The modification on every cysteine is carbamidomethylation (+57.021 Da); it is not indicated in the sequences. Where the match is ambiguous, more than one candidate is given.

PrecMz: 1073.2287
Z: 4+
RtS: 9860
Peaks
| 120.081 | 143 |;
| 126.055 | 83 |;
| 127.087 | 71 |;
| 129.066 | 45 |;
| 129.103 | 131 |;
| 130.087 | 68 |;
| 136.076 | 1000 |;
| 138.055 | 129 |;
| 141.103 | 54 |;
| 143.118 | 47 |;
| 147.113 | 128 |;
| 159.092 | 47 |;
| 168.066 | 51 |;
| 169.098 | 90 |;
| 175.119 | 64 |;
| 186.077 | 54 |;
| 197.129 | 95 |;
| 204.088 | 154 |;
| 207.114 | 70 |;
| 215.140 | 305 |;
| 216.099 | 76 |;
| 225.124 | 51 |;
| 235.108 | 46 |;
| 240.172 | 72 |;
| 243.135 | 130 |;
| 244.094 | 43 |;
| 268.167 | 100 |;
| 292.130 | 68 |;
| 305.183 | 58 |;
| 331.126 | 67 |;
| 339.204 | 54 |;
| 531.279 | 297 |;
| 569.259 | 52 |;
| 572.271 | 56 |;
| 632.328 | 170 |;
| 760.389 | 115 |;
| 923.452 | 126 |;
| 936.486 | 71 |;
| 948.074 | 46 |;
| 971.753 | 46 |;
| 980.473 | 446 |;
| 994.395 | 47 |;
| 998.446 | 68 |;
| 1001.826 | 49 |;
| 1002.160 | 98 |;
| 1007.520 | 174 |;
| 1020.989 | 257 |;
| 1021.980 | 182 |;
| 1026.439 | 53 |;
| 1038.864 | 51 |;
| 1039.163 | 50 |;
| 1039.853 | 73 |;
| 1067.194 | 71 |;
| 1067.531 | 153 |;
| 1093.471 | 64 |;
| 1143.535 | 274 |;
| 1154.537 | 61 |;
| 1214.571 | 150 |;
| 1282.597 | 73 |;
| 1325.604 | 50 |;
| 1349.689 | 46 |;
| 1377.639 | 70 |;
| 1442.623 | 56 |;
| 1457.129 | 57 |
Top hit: EIENTEDYVEEVYDASQYHGQDGLGAYAYGYQTPESAK
Conf.: 0.90
Could also be: none found
Formula: C188H265N45O71
Monoisotopic mass: 4288.8509 Da
Explained intensity: 57%
From protein: Putative cuticle protein (BmorCPR148, C0H6Z0)
Position in protein: 83-120
Fragment annotation:
m/z 129.066: int. GA
m/z 129.103: y1-H2O
m/z 130.087: y1-NH3
m/z 136.076: Y immonium
m/z 147.113: y1
m/z 207.114: int. AY-CO
m/z 215.140: a2
m/z 216.099: int. NT
m/z 225.124: b2-H2O
m/z 235.108: int. AY
m/z 243.135: b2
m/z 244.094: int. EN
m/z 292.130: int. QY
m/z 305.183: y3
m/z 531.279: y5
m/z 569.259: b5-H2O
m/z 572.271: y10 2+
m/z 632.328: y6
m/z 760.389: y7
m/z 923.452: y8
m/z 980.473: y9
m/z 994.395: b8
m/z 1093.471: b9
m/z 1143.535: y10
m/z 1214.571: y11
m/z 1377.639: y12
m/z 1457.129: b26 2+

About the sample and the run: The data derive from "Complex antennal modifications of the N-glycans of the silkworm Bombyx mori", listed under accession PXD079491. Sampled organism(s): Bombyx mori. Recorded for this sample: extract: HILIC glycopeptide enrichment, trypsin in-solution digest. Proteins were subjected to digestion with trypsin. Note that the data were acquired on Q Exactive HF with HCD fragmentation.